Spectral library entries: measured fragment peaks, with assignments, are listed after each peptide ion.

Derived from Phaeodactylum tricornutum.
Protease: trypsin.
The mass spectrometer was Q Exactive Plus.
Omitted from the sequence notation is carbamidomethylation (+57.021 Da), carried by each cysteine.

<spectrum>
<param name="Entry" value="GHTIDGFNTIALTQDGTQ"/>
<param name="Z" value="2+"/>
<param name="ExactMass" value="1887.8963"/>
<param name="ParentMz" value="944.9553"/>
<mz_array>130.049 136.075 141.065 143.118 147.076 147.112 155.080 159.076 159.091 167.091 175.118 185.127 186.086 195.088 197.127 212.102 213.086 215.137 216.097 230.113 237.122 244.091 248.123 249.158 256.092 268.164 274.101 278.123 287.133 296.134 328.112 345.137 367.123 384.149 385.134 402.159 420.172 485.195 513.192 524.243 530.216 548.228 631.269 649.276 700.342 710.321 728.328 744.342 815.394 842.373 847.323 848.338 901.440 925.417 1028.514 1038.504 1056.510 1109.529 1127.543 1222.604 1240.619 1241.641 1242.626 1323.664</mz_array>
<intensity_array>46.0 36.1 10.8 10.3 100.0 11.6 6.9 9.2 13.6 12.4 30.5 11.4 11.8 32.4 16.4 6.8 14.9 10.4 11.8 40.8 6.7 16.0 30.3 10.7 11.0 14.6 16.0 14.3 21.6 26.0 6.9 23.6 11.3 20.2 16.1 51.9 17.2 10.7 6.7 20.8 19.6 15.0 18.3 20.7 11.1 12.2 23.3 13.0 11.0 22.7 6.8 10.9 12.8 26.6 15.1 31.3 33.1 21.3 42.4 14.8 26.6 20.8 6.9 11.0</intensity_array>
<ion>"y(1)-NH3" "" "int. GT-H2O" "" "y(1)" "" "" "int. GT" "" "a(2)" "" "int. IA" "" "b(2)" "int. TI-H2O" "" "" "int. TI" "int. NT" "y(2)-H2O" "" "int. QD" "y(2)" "" "int. DGT-H2O" "" "int. DGT" "b(3)-H2O" "y(3)-H2O" "b(3)" "" "int. TQD" "" "" "" "y(4)-H2O" "y(4)" "" "" "b(5)" "y(5)-H2O" "y(5)" "y(6)-H2O" "y(6)" "a(7)" "b(7)-H2O" "b(7)" "y(7)-H2O" "y(8)-H2O" "b(8)" "" "" "" "b(9)-H2O" "a(10)" "b(10)-H2O" "b(10)" "b(11)-H2O" "b(11)" "b(12)-H2O" "b(12)" "" "" "b(13)-H2O"</ion>
</spectrum>
Reliability: 0.99